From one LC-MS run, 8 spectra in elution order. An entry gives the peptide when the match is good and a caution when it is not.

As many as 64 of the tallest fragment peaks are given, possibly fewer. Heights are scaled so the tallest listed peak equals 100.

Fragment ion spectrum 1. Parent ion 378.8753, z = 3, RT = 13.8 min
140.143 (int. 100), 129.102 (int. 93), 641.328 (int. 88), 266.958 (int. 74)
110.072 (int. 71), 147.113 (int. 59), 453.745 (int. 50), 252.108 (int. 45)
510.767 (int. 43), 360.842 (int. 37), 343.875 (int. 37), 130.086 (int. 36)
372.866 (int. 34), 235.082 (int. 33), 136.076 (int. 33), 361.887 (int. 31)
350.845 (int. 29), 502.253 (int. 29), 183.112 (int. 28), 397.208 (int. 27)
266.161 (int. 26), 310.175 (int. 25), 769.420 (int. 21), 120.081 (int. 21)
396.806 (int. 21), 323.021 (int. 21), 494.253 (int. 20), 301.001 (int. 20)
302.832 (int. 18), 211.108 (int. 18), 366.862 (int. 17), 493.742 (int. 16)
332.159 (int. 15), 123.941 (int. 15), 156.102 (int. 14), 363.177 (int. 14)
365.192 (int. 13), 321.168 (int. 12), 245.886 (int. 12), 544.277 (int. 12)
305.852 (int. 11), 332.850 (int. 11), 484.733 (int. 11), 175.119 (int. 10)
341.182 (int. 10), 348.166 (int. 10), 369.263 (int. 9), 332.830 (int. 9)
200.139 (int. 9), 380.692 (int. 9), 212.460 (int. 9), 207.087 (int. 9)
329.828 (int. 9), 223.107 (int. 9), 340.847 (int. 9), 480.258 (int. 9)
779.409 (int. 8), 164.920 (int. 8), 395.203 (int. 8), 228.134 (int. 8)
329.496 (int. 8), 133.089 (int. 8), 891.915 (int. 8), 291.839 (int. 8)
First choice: LNHKPFSYK with an M+1 precursor
Posterior probability: 99%
Competing matches: n/a
Explained intensity: 55%; Source protein: Allergen Cr-PI-like (LOC113214392, A0A6J1TCU3)
Annotation: immonium H 110.072 | immonium F 120.081 | y1-H2O 129.102 | y1-NH3 130.086 | immonium Y 136.076 | y1 147.113 | a2 200.139 | b2-NH3 211.108 | b2 228.134 | int(NH) 252.108 | int(HK) 266.161 | y7^3+ 302.832 | y2 310.175 | y5^2+ 321.168 | int(PFS) 332.159 | y8^3+ 340.847 | y8^3+ isotope 341.182 | b3-NH3 348.166 | b3 365.192 | prec-NH3^3+ 372.866 | y3 397.208 | y7^2+ 453.745 | b8^2+ 494.253 | y8-NH3^2+ 502.253 | y8^2+ 510.767 | y4 544.277 | y5 641.328 | y6 769.420

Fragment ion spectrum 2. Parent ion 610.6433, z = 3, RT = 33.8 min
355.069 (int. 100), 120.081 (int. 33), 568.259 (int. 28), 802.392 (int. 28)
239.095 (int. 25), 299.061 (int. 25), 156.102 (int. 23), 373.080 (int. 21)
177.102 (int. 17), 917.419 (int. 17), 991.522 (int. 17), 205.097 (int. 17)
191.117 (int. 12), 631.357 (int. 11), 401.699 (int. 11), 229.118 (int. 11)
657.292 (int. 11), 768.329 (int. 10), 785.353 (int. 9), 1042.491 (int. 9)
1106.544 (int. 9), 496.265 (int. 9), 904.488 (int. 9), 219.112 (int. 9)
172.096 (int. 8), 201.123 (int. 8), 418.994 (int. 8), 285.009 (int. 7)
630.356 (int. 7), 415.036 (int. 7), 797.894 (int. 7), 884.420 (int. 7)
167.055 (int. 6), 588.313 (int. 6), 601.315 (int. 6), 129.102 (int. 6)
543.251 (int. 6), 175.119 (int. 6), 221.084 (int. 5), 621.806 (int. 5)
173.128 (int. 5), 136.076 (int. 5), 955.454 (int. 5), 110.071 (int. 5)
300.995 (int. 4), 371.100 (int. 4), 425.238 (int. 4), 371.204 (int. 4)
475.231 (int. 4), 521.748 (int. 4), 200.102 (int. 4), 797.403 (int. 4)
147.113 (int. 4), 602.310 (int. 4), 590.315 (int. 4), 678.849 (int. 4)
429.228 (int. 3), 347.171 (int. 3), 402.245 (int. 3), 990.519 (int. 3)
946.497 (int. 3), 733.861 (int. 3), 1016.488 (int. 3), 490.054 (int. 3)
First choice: FAQQLK(+72.02)SAVQNGDSHK
Posterior probability: 90%
Competing matches: n/a
Explained intensity: 28%; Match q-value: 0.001; Specificity: one end was not made by the enzyme
Annotation: immonium H 110.071 | immonium F 120.081 | y1-H2O 129.102 | y1 147.113 | y3-H2O^2+ 177.102 | a2 191.117 | b2 219.112 | b3 347.171 | y3 371.204 | b7-H2O^2+ 429.228 | b4 475.231 | y10^2+ 521.748 | y5 543.251 | b5 588.313 | y11^2+ 621.806 | y6 657.292 | y13-NH3^2+ 733.861 | y7-NH3 768.329 | y7 785.353 | y14-H2O^2+ 797.403 | y14-NH3^2+ 797.894 | y8 884.420 | b8 946.497 | y9 955.454 | y10 1042.491

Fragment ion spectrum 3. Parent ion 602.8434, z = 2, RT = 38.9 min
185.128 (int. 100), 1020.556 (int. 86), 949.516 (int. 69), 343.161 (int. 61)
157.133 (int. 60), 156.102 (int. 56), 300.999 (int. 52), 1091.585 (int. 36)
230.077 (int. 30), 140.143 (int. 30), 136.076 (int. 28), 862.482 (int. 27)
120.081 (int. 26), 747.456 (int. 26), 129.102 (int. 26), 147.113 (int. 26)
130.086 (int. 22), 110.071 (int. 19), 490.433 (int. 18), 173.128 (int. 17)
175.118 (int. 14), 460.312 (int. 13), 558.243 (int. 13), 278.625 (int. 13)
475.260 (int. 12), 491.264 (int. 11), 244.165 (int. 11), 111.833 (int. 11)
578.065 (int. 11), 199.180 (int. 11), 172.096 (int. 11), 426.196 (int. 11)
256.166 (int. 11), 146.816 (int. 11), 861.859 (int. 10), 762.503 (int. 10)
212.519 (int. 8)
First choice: LAASDSK(+72.02)SLLK
Posterior probability: 75%
Competing matches: n/a
Annotation: y1-H2O 129.102 | y1-NH3 130.086 | y1 147.113 | a2 157.133 | b2 185.128 | b3 256.166 | y4 460.312 | y8^2+ 475.260 | y6 747.456 | y7 862.482 | y8 949.516 | y9 1020.556 | y10 1091.585

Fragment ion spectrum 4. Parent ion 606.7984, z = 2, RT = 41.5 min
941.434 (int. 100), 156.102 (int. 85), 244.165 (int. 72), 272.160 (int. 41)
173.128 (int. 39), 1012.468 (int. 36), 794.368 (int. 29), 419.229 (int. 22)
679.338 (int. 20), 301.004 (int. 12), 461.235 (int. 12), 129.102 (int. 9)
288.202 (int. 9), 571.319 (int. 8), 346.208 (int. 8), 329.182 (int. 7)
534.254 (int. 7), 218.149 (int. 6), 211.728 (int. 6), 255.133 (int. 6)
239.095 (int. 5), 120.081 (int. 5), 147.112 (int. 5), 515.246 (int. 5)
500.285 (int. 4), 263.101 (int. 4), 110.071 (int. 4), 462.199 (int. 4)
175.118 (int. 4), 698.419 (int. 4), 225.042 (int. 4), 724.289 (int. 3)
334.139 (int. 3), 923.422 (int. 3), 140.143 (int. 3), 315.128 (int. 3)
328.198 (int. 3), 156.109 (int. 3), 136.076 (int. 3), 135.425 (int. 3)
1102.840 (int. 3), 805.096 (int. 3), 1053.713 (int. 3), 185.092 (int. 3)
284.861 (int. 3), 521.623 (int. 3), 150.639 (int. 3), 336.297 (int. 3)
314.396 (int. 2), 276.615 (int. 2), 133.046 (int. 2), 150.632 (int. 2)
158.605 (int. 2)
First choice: K(+72.02)AFDAFDQAK
Posterior probability: 90%
Competing matches: n/a
Explained intensity: 69%; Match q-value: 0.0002
Annotation: immonium F 120.081 | y1-H2O 129.102 | y1 147.112 | a1 173.128 | y2 218.149 | a2 244.165 | b2-NH3 255.133 | int(FD) 263.101 | b2 272.160 | int(DQA) 315.128 | y3-H2O 328.198 | y3-NH3 329.182 | int(AFD) 334.139 | y3 346.208 | b3 419.229 | y4 461.235 | int(AFDQ) 462.199 | b4 534.254 | y6 679.338 | y7 794.368 | y8-H2O 923.422 | y8 941.434 | y9 1012.468

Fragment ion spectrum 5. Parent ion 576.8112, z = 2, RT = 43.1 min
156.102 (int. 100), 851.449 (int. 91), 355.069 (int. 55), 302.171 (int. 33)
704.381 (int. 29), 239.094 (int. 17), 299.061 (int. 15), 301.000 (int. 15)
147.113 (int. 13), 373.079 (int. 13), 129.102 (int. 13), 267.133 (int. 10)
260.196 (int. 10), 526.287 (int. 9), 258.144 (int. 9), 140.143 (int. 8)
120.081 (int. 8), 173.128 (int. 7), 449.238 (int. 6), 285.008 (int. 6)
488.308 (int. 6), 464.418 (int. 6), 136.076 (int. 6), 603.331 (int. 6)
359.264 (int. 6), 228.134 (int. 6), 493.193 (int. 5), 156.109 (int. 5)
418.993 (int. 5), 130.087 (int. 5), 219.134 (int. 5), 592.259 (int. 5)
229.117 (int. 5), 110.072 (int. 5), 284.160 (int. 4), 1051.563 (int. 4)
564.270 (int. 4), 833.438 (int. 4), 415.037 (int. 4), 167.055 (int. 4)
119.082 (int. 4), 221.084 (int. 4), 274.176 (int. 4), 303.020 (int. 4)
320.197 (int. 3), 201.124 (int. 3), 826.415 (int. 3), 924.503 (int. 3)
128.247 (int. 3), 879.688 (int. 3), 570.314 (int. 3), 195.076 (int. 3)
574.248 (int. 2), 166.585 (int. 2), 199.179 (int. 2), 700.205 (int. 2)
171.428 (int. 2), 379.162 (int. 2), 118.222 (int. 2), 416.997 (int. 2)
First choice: TK(+72.02)FTDEVLK
Posterior probability: 90%
Competing matches: n/a
Explained intensity: 43%; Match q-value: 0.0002; Source protein: Failed axon connections (LOC113204935, A0A6J1S634)
Annotation: immonium F 120.081 | y1-H2O 129.102 | y1-NH3 130.087 | y1 147.113 | y2 260.196 | b4-NH3^2+ 267.133 | a2 274.176 | b2-H2O 284.160 | b2 302.171 | y3 359.264 | b3 449.238 | y4 488.308 | int(FTDE) 493.193 | y8^2+ 526.287 | y5 603.331 | y6 704.381 | y7-H2O 833.438 | y7 851.449 | y8 1051.563

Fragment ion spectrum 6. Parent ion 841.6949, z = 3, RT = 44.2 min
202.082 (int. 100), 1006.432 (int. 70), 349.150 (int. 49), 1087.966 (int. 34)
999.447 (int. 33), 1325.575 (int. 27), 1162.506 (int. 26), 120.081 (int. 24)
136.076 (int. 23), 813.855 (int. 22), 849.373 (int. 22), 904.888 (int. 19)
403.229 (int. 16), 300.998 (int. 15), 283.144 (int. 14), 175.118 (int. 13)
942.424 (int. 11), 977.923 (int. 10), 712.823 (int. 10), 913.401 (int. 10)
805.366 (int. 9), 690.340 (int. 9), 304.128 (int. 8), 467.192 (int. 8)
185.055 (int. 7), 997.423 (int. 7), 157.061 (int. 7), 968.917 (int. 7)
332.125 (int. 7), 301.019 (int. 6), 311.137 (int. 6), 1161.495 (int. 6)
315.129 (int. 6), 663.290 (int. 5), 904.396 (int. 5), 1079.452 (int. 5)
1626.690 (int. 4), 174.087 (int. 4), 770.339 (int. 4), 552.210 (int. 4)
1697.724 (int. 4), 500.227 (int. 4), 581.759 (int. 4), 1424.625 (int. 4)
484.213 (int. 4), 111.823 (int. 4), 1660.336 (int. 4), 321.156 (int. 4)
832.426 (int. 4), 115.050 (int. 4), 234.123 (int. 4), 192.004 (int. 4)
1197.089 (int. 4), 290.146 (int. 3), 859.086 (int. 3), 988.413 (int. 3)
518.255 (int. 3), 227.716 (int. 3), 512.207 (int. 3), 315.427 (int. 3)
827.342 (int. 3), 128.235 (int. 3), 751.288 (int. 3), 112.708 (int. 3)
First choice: SNFYGEQASDVYYGHDTADLDR
Posterior probability: 99%
Competing matches: n/a
Explained intensity: 86%; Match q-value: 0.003; Specificity: one end was not made by the enzyme
Annotation: immonium F 120.081 | immonium Y 136.076 | a2 174.087 | y1 175.118 | b2-NH3 185.055 | b2 202.082 | int(FY-CO) 283.144 | y2 290.146 | int(FY) 311.137 | int(GEQ) 315.129 | a3 321.156 | b3-NH3 332.125 | b3 349.150 | y3 403.229 | y9^2+ 500.227 | b4 512.207 | y4 518.255 | b5-NH3 552.210 | y10^2+ 581.759 | y11^2+ 663.290 | y6 690.340 | y12^2+ 712.823 | y13^2+ 770.339 | y7 805.366 | y14^2+ 813.855 | y15^2+ 849.373 | y16-H2O^2+ 904.396 | y16-NH3^2+ 904.888 | y16^2+ 913.401 | y8 942.424 | y17-H2O^2+ 968.917 | y17^2+ 977.923 | y18-H2O^2+ 997.423 | y9 999.447 | y18^2+ 1006.432 | y19-NH3^2+ 1079.452 | y19^2+ 1087.966 | y20^2+ 1161.495 | y10 1162.506 | y11 1325.575 | y14 1626.690 | y15 1697.724

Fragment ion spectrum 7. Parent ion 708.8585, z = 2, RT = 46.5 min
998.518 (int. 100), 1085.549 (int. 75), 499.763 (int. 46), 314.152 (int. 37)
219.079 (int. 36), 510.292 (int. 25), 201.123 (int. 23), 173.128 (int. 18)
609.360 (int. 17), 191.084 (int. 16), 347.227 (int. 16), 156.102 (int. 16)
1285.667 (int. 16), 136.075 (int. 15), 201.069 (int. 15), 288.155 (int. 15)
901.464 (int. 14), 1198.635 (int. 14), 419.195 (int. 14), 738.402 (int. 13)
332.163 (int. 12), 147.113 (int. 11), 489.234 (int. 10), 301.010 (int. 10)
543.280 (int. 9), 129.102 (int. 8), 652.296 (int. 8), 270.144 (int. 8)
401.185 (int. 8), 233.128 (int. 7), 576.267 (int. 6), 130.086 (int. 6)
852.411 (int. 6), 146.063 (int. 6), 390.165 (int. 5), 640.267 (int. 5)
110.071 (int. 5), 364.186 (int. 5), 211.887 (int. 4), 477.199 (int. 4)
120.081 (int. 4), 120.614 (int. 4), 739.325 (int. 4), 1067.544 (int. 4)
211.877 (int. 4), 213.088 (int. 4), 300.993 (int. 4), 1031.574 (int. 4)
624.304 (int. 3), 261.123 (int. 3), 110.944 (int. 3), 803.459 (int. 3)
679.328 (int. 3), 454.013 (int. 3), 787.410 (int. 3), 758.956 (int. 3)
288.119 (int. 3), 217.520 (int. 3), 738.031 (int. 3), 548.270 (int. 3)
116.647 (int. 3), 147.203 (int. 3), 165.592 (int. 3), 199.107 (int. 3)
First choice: MSISPYEVYK(+72.02)K
Posterior probability: 90%
Competing matches: n/a
Explained intensity: 84%; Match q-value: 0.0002; Source protein: D-arabitol-phosphate dehydrogenase (LOC113211191, A0A6J1SWI7)
Annotation: y1-H2O 129.102 | y1-NH3 130.086 | immonium Y 136.075 | y1 147.113 | int(SI-CO) 173.128 | a2 191.084 | b2-H2O 201.069 | int(SI) 201.123 | b2 219.079 | int(PY-CO) 233.128 | int(PY) 261.123 | int(SIS-H2O) 270.144 | int(SIS) 288.155 | b3-H2O 314.152 | b3 332.163 | y2 347.227 | int(YK(+72.02)) 364.186 | int(PYE) 390.165 | b4-H2O 401.185 | b4 419.195 | int(SPYE) 477.199 | int(PYEV) 489.234 | y7^2+ 499.763 | y3 510.292 | y8^2+ 543.280 | y4 609.360 | int(PYEVY) 652.296 | y5 738.402 | int(PYEVYK(+72.02)) 852.411 | y6 901.464 | y7 998.518 | y8-H2O 1067.544 | y8 1085.549 | y9 1198.635 | y10 1285.667

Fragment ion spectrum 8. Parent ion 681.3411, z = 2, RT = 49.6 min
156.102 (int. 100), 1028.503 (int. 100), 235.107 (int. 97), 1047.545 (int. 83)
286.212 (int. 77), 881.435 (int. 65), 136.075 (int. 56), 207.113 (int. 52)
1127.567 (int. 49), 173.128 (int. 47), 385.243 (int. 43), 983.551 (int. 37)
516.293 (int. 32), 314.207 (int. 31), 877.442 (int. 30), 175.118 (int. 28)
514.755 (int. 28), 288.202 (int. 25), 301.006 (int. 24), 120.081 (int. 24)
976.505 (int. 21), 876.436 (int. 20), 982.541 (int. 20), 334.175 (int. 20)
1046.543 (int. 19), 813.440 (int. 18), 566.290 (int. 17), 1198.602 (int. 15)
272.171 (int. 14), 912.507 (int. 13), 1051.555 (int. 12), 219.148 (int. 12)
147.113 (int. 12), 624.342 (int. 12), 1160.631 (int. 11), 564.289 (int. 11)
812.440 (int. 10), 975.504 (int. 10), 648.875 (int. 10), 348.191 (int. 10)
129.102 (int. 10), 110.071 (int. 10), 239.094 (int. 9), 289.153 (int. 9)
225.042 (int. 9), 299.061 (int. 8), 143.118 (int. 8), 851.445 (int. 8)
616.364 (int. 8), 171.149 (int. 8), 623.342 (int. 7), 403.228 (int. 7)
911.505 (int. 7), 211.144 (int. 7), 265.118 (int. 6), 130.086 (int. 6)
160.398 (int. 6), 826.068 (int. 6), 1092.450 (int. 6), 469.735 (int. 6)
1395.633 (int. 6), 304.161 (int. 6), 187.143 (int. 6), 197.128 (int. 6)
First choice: YAVFK(+72.02)DYVER
Posterior probability: 90%
Competing matches: n/a
Explained intensity: 38%; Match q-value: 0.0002; Source protein: 1,4-alpha-glucan branching enzyme (LOC113214750, A0A6J1TGP1)
Annotation: immonium F 120.081 | immonium Y 136.075 | y1 175.118 | a2 207.113 | b2 235.107 | y2 304.161 | b3 334.175 | y3 403.228 | y7^2+ 514.755 | y8^2+ 564.289 | y4 566.290 | y6 881.435 | y7 1028.503 | y8 1127.567 | y9 1198.602

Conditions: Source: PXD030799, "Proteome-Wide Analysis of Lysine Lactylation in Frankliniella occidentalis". Origin (species): Frankliniella sp. BIOUG14947-G11. Sample conditions: material: whole insect; extract: anti-lactyllysine immunoaffinity enrichment. Digested with trypsin. Instrument: Q Exactive HF, HCD.